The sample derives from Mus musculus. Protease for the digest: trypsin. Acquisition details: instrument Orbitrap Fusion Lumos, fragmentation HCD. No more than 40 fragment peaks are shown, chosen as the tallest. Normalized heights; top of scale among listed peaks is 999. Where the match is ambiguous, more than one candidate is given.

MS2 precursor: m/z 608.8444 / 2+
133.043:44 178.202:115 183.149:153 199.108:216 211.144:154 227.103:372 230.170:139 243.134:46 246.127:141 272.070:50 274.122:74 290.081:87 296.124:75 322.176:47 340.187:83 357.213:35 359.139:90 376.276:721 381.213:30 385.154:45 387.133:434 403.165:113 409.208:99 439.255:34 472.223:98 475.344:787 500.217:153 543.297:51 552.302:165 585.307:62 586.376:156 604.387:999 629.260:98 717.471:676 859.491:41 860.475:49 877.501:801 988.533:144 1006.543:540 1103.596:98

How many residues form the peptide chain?
Residue count: 8.

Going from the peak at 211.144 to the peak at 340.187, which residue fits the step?
Here the gap is 129.043, a match for glutamate (E) with its residue mass of 129.043.

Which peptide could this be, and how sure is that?
- LPEC(cam)LEVK(tmt): near certain

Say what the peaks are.
133.04 [immonium C(cam)], 183.15 [a2], 199.11 [internal PE-CO], 211.14 [b2], 227.10 [internal PE], 230.17 [whole tag], 243.13 [internal LE], 246.13 [internal C(cam)L-CO], 272.07 [internal EC(cam)-H2O], 274.12 [internal C(cam)L], 290.08 [internal EC(cam)], 322.18 [b3-H2O], 340.19 [b3], 376.28 [y1], 385.15 [internal EC(cam)L-H2O], 387.13 [internal PEC(cam)], 403.17 [internal EC(cam)L], 439.26 [y5²⁺], 472.22 [a4], 475.34 [y2], 500.22 [b4], 543.30 [y7-H2O²⁺], 552.30 [y7²⁺], 586.38 [y3-H2O], 604.39 [y3], 629.26 [internal PEC(cam)LE], 717.47 [y4], 859.49 [y5-H2O], 860.48 [y5-NH3], 877.50 [y5], 988.53 [y6-H2O], 1006.54 [y6], 1103.60 [y7]

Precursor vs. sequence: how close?
The m/z should be 608.8441 in theory, so the error is +0.5 ppm.

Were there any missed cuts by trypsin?
It has none.